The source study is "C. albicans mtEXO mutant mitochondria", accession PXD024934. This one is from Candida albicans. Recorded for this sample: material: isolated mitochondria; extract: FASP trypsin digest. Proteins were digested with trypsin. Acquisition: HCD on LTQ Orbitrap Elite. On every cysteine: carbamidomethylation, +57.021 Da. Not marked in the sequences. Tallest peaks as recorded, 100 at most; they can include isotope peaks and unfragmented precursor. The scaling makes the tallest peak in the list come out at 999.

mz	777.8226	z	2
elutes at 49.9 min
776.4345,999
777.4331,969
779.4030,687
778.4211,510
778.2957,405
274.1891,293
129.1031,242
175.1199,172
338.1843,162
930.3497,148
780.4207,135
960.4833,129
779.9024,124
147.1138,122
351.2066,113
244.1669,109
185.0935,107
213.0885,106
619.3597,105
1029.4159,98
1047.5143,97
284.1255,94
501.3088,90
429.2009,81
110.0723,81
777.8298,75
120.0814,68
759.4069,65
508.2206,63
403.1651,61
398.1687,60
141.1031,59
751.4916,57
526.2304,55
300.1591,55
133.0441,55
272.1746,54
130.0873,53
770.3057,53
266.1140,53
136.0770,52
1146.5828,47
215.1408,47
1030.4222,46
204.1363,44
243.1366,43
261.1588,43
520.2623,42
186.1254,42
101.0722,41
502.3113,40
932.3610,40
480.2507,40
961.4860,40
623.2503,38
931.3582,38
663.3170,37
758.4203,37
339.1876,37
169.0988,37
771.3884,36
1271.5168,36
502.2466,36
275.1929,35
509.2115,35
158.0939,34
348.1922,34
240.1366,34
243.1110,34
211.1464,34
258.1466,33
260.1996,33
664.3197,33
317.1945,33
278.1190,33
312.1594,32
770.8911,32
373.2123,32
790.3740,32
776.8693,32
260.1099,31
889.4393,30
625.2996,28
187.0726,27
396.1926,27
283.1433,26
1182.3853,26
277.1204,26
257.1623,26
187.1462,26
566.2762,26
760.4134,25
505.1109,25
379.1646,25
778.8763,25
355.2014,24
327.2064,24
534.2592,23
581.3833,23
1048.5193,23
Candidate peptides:
  DPANQVCFDCSNK	high, 99%
Formula: C62H95N19O24S2
Precursor error: +4.4 ppm
Explained intensity: 19%
Cleavages seen: 10 of 12
Source protein: ADP-ribosylation factor GTPase-activating protein (GLO3, Q5A7M1)
Species: Candida albicans
Neutral mass: 1553.631 Da
What each peak is: 101.07 [immonium Q] | 120.08 [immonium F] | 129.10 [y1-H2O] | 130.09 [y1-NH3] | 133.04 [immonium C(cam)] | 147.11 [y1] | 185.09 [a2] | 213.09 [b2] | 261.16 [y2] | 266.11 [b3-H2O] | 283.14 [int(PAN)] | 284.13 [b3] | 348.19 [y3] | 398.17 [b4] | 508.22 [y4] | 526.23 [b5] | 623.25 [y5] | 625.30 [b6] | 930.35 [y7] | 931.36 [y7 M+1] | 932.36 [y7 M+2] | 1029.42 [y8] | 1030.42 [y8 M+1] | 1271.52 [y10]